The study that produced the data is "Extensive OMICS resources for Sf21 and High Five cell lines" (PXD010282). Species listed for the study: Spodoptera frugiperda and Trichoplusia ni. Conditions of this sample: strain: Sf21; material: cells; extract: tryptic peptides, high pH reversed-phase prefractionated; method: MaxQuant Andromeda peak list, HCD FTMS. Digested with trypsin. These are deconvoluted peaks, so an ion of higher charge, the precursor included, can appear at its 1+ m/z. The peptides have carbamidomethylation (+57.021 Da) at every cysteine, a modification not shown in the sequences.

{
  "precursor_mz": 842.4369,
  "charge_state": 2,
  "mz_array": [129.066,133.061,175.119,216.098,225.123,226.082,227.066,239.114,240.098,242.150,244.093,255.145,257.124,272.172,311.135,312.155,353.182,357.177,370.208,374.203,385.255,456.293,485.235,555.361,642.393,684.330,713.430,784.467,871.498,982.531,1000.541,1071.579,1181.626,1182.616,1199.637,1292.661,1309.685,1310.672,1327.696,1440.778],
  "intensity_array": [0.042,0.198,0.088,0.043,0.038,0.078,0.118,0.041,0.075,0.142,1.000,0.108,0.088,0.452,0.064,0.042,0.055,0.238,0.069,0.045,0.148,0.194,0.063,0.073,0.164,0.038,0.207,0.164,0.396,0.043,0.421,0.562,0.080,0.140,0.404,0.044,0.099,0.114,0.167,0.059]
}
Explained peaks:
y(1): 175.119
a(2): 216.098
b(2)-H2O: 226.082
b(2)-NH3: 227.066
internal-QL: 242.150
b(2): 244.093
y(2)-NH3: 255.145
internal-QQ: 257.124
y(2): 272.172
b(3): 357.177
internal-QLQ: 370.208
y(3): 385.255
y(4): 456.293
b(4): 485.235
y(5): 555.361
y(6): 642.393
b(6): 684.330
y(7): 713.430
y(8): 784.467
y(9): 871.498
y(10)-H2O: 982.531
y(10): 1000.541
y(11): 1071.579
y(12)-H2O: 1181.626
y(12)-NH3: 1182.616
y(12): 1199.637
y(13)-H2O: 1309.685
y(13)-NH3: 1310.672
y(13): 1327.696
y(14): 1440.778
First choice: DQLQQAESAASVALPR 99%
Modifications: none
Chemical formula: C70H118N22O26
Monoisotopic mass: 1682.8588 Da
Cleavages seen: 14 of 15
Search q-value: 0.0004